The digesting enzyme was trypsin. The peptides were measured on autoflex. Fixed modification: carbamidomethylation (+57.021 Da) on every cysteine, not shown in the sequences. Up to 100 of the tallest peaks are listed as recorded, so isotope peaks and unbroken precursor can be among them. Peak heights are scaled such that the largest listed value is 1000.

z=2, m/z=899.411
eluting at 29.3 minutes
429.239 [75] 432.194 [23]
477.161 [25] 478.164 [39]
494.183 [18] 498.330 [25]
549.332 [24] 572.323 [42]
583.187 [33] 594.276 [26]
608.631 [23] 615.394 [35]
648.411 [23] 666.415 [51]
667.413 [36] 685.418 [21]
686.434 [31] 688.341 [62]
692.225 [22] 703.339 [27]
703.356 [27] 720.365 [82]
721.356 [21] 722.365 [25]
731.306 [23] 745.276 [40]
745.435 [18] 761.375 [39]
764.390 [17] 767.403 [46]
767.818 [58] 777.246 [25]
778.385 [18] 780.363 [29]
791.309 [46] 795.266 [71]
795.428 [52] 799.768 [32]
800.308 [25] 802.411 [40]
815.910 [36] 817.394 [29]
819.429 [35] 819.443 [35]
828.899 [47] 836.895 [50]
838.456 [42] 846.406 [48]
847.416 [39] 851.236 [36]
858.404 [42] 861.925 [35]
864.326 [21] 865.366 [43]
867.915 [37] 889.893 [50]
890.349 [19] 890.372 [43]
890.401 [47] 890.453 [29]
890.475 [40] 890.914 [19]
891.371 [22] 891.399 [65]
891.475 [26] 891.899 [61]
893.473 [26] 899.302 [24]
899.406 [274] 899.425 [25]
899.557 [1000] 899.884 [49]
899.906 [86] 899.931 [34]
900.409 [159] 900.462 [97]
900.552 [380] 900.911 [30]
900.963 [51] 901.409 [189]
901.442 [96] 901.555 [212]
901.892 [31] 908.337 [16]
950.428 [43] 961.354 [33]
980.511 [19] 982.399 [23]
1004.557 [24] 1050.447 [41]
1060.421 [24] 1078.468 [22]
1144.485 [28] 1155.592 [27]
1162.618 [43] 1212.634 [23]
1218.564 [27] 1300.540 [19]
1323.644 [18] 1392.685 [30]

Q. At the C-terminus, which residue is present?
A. Lysine, written K.

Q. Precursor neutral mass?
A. Computed: 1796.807 Da. Method: (m/z − 1.00728) × 2.

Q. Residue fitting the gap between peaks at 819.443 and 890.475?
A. The separation is 71.032, consistent with alanine (A) at residue mass 71.037.

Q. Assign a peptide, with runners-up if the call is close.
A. M[Oxidation]EEACGTIAVYQGPQK (firm)

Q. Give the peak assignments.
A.
899.406 → parent++
720.365 → y6
429.239 → y4
795.266 → b7
688.341 → y13-NH3++
572.323 → y11-H2O++
890.475 → y8
802.411 → y7-NH3
761.375 → y14++
819.443 → y7
1392.685 → y13
817.394 → y15-NH3++
703.339 → y6-NH3
477.161 → b4
777.246 → b7-H2O
432.194 → int(CGTI)
1078.468 → b10
890.914 → parent-NH3++
890.349 → b8-H2O
908.337 → b8

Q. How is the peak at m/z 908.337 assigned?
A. That's b8 at m/z 908.337, in other words the first 8 residues (MEEACGTI), charge 1+.

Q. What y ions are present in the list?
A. y4, y6, y7, y8, y13 and y14.

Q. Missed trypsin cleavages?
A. None.